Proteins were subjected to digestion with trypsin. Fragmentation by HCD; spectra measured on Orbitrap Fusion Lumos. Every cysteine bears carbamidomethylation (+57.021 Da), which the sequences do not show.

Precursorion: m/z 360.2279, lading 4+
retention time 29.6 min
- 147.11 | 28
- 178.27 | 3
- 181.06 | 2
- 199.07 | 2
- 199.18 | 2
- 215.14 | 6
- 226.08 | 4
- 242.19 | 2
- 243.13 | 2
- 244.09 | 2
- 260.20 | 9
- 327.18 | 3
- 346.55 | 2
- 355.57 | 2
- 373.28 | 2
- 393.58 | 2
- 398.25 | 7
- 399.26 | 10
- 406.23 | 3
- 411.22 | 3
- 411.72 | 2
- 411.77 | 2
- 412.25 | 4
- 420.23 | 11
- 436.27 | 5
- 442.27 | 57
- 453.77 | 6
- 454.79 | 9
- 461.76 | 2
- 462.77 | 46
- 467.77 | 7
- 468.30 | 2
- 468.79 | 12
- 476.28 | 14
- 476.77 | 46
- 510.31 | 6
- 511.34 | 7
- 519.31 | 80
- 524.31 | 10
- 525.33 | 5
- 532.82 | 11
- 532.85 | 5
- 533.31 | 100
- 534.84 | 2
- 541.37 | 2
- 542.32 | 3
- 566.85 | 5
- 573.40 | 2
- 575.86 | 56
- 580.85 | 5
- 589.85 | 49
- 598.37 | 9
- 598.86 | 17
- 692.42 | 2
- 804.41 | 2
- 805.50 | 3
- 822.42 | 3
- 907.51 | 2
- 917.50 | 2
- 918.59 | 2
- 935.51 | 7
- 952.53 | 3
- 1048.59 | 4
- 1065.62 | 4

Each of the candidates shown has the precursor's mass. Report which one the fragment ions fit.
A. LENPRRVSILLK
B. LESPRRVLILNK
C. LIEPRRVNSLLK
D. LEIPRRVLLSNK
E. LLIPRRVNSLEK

(A)
Tally of matched b and y ions: 13 for A, 4 for B, 7 for C, 4 for D and 4 for E.

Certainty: 0.99
Assigned peaks: 147.11 y1; 260.20 y2; 373.28 y3; 573.40 y5; 541.37 y9²⁺; 399.26 y10³⁺; 442.27 y11³⁺; 243.13 b2; 952.53 b8; 476.77 b8²⁺; 1065.62 b9; 533.31 b9²⁺; 589.85 b10²⁺; 242.19 y2-H2O; 532.85 y9-NH3²⁺; 935.51 b8-NH3; 467.77 b8-H2O²⁺; 1048.59 b9-NH3; 524.31 b9-H2O²⁺; 580.85 b10-H2O²⁺; 215.14 a2; 226.08 internal EN-H2O; 244.09 internal EN